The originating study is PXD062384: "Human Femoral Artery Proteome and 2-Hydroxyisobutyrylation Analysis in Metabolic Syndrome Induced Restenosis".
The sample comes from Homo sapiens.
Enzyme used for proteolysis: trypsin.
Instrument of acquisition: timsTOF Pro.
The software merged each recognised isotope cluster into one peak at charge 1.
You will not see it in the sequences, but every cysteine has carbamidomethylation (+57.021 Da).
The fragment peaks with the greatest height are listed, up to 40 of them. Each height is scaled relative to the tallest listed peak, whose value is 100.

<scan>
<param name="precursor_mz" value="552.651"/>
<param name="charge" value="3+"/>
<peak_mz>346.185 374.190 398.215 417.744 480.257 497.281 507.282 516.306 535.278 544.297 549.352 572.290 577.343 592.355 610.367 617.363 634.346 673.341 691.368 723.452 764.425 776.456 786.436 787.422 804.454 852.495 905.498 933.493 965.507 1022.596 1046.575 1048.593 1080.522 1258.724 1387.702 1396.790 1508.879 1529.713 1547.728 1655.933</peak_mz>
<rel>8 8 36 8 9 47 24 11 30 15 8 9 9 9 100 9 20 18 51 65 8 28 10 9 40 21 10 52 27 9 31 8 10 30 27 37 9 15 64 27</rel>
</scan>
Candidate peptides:
* FLHHVGLELLVNHK (confidence 99%)
Formula: C78H122N22O18
Monoisotopic mass: 1654.9307 Da
Explained intensity: 70%
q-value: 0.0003
Protein match: Amine oxidase [copper-containing] 3 (AOC3, Q16853)
Precursor neutral mass: 1654.931 Da
Cleavage: one end was not made by the enzyme
Stretches of unproven order: L2-H3, N12-K14
Peak assignments: b6 2+ (346.185) | internal-HHV (374.190) | b3 (398.215) | y7-H2O 2+ (417.744) | y4-NH3 (480.257) | y4 (497.281) | a4 (507.282) | b4 (535.278) | y5 (610.367) | b5 (634.346) | b6 (691.368) | y6 (723.452) | a7 (776.456) | b7-H2O (786.436) | b7 (804.454) | y7 (852.495) | a8 (905.498) | b8 (933.493) | y9 (1022.596) | b9 (1046.575) | b11 (1258.724) | y13 (1508.879) | precursor (1655.933)